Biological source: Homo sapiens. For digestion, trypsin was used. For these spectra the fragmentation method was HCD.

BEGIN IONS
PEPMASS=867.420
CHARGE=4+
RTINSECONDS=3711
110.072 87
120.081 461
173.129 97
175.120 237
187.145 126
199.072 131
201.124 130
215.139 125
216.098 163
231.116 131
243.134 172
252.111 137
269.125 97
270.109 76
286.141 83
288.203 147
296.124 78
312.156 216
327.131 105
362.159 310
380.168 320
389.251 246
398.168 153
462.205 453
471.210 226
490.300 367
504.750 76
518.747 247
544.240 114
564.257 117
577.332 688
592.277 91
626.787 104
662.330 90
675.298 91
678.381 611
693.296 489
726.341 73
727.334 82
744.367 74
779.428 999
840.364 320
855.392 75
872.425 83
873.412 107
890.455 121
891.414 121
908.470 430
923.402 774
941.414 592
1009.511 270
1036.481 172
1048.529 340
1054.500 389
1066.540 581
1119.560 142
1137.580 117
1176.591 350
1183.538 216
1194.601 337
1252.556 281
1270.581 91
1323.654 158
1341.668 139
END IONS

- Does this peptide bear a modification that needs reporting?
  None to report.

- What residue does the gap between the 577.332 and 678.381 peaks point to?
  The gap comes to 101.049. The residue that fits is threonine (T), residue mass 101.048.

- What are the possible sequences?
  HNQPSEFTIESLENTAVDLFGAGTETTSTTLR (confidence 0.99)

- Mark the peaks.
  y1 175.12, y2 288.20, y3 389.25, y4 490.30, y5 577.33, y6 678.38, y7 779.43, y8 908.47, y9 1009.51, y10 1066.54, y11 1137.58, y12 1194.60, y13 1341.67, b2 252.11, b3 380.17, b5 564.26, b6 693.30, b7 840.36, b8 941.41, b8++ 471.21, b9 1054.50, b10 1183.54, b10++ 592.28, b11 1270.58, y8-H2O 890.46, y10-H2O 1048.53, y11-H2O 1119.56, y12-H2O 1176.59, y13-H2O 1323.65, y13-H2O++ 662.33, b3-H2O 362.16, b8-H2O 923.40, b8-H2O++ 462.21, b9-H2O 1036.48, b9-H2O++ 518.75, b11-H2O 1252.56, b11-H2O++ 626.79, b15-H2O++ 855.39, b16-NH3++ 891.41, int. SL-CO 173.13, int. TI-CO 187.15, int. SL 201.12, int. TI 215.14, int. NT 216.10, int. IE 243.13, int. AVD 286.14, Imm-H 110.07, Imm-F 120.08

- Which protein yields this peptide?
  Cytochrome P450 2C9 (CYP2C9, P11712), residues 276 to 307.

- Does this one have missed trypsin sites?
  Zero.

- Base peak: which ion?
  The ion observed at m/z 779.428 is y7. It represents the last 7 residues (TTSTTLR), charge 1+.